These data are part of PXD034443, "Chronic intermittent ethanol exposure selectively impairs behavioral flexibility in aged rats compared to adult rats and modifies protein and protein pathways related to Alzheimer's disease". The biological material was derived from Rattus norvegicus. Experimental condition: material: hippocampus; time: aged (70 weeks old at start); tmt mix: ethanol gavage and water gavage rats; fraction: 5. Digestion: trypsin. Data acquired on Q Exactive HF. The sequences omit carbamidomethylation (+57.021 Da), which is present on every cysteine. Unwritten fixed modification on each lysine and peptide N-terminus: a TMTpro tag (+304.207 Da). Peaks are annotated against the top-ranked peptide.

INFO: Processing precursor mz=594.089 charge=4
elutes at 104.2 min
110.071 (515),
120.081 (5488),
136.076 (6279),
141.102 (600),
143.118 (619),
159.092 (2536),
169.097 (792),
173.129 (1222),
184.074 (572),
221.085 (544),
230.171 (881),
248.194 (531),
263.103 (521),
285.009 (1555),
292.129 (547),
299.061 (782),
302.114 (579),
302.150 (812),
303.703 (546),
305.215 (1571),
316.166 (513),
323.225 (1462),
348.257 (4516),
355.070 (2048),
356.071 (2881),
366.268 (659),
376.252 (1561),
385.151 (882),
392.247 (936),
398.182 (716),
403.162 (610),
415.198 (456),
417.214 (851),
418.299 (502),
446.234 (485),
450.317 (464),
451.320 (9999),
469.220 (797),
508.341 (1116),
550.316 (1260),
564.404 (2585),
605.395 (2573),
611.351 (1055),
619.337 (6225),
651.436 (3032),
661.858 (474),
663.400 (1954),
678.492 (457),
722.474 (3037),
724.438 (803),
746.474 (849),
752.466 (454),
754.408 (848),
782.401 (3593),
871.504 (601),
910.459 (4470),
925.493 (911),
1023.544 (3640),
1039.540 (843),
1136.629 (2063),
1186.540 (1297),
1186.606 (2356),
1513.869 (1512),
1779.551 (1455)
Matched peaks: 136.076 = Y immonium; 159.092 = W immonium; 292.129 = internal YQ; 302.114 = internal WD; 305.215 = intact tag; 348.257 = a1; 376.252 = b1; 385.151 = internal WDT-H2O; 403.162 = internal WDT; 415.198 = internal LWD; 451.320 = y1; 564.404 = y2; 619.337 = b3; 651.436 = y3; 722.474 = y4; 754.408 = a4; 782.401 = b4; 910.459 = b5; 1023.544 = b6; 1136.629 = b7
Sequence: AENYQLLWDTIASLK [0.99]
Intensity explained: 55% | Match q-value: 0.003 | From protein: Discs, large homolog 2 (Drosophila), isoform CRA_a (Dlg2, A6I655) | Protein's organism: Rattus norvegicus